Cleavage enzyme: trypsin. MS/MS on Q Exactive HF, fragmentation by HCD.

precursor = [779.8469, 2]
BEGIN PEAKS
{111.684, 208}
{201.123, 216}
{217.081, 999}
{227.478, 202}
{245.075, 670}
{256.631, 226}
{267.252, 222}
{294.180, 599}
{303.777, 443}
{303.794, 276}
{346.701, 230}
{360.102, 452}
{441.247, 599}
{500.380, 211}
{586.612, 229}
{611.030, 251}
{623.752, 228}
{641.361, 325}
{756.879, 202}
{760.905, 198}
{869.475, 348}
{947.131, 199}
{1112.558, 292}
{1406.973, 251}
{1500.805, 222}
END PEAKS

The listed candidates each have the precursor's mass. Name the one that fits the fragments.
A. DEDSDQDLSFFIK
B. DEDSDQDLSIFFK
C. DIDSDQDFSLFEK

Chosen: B (DEDSDQDLSIFFK).

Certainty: very high
Annotation: internal LS (201.12), a2 (217.08), b2 (245.08), y2 (294.18), b3 (360.10), y3 (441.25), y5 (641.36), y7 (869.48), y9 (1112.56)